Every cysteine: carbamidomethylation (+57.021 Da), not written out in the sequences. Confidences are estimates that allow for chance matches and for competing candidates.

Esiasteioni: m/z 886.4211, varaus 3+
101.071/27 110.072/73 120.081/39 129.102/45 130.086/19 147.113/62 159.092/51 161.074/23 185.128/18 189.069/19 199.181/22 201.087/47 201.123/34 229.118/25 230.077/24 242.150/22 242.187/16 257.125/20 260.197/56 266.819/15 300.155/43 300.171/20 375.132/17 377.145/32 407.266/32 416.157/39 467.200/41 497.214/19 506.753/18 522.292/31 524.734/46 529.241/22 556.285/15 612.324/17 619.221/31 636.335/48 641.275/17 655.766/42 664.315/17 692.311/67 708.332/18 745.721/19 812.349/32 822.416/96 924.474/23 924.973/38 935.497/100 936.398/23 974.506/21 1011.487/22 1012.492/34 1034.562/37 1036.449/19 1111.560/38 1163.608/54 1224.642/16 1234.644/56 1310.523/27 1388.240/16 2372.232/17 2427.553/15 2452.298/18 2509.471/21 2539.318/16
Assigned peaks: {"147.113": "y1", "260.197": "y2", "407.266": "y3", "522.292": "y4", "636.335": "y5", "822.416": "y6", "935.497": "y7", "1034.562": "y8", "1163.608": "y9", "1234.644": "y10", "467.200": "b5", "692.311": "b8", "936.398": "b10", "497.214": "b11(2+)", "1310.523": "b14", "655.766": "b14(2+)", "812.349": "b17(2+)", "129.102": "y1-H2O", "130.086": "y1-NH3", "242.187": "y2-H2O", "664.315": "a8", "161.074": "int(GM-CO)", "185.128": "int(IA)", "189.069": "int(GM)", "201.087": "int(AE)", "201.123": "int(DI-CO)", "229.118": "int(DI)", "230.077": "int(ND)", "300.155": "int(ADI)", "300.171": "int(LW)", "375.132": "int(GMAD)", "377.145": "int(NDF)", "416.157": "int(WND)", "529.241": "int(LWND)", "619.221": "int(PM(+15.99)GMAD)", "110.072": "immonium H", "120.081": "immonium F", "159.092": "immonium W"}
Assignment: ANSGHPGAPM(+15.99)GMADIAEVLWNDFLK
Conf.: 0.98
PTMs: oxidation on M10
Monoisotopic mass: 2656.2414 Da
Error: +0.0 ppm
Share of listed intensity explained: 72%
Taxon: Escherichia coli
Order taken from the database: A1-H5, P6-A8, P9-M10, M12-D14

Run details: The origin of the sample is Escherichia coli. Recorded for this sample: strain: K-12 BW25113; material: cell lysate (soluble high molecular weight proteome); treatment: crosslinked with disuccinimidyl suberate; extract: SEC fractions pooled, SCX and hSAX fractionation; fraction: SCX 18, hSAX 10. Protease for the digest: trypsin. Instrument for these spectra: Q Exactive.